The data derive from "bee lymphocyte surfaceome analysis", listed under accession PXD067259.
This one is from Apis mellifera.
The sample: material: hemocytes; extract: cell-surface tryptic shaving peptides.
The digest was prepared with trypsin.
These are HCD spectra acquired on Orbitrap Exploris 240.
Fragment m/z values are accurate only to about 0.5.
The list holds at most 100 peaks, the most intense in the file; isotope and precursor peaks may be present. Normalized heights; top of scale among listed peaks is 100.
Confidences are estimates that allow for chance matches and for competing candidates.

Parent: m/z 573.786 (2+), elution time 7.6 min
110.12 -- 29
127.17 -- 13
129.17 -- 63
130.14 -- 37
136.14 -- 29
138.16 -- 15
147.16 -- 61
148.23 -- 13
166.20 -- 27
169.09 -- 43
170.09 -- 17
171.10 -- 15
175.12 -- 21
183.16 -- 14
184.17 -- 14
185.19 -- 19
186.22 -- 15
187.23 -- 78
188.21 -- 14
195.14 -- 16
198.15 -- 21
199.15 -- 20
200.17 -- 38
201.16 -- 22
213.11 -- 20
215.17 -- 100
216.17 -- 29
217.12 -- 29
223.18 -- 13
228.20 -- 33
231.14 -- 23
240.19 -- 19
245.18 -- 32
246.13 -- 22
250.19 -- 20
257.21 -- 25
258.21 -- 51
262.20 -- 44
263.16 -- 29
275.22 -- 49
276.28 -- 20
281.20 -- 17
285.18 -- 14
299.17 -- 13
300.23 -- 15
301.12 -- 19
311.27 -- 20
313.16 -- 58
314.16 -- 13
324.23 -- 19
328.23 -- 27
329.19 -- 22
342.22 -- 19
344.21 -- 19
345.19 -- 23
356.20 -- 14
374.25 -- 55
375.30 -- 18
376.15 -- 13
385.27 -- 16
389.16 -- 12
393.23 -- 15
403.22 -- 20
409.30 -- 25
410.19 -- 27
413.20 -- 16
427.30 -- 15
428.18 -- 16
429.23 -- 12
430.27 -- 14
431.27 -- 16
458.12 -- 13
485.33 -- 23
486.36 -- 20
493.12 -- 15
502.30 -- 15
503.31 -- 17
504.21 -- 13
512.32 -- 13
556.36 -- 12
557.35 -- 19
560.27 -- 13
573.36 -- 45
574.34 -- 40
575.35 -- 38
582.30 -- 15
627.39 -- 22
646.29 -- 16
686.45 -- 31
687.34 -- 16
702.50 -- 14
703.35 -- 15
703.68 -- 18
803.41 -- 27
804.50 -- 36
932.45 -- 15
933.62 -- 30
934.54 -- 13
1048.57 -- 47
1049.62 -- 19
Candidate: VDETEAQVQK
Assignment confidence: firm
Modified residues: none
Chemical formula: C47H79N13O20
Monoisotopic mass: 1145.5564 Da
Organism: Apis mellifera
Precursor neutral mass: 1145.557 Da
What each peak is:
215.17: b2
187.23: a2
129.17: y1-H2O
147.16: y1
374.25: y3
258.21: y2-NH3
275.22: y2
803.41: y7
257.21: y2-H2O
485.33: y4-NH3
344.21: b3
375.30: y3 iso1
502.30: y4
427.30: b4-H2O
932.45: y8
702.50: y6
556.36: y5-NH3 or b5-H2O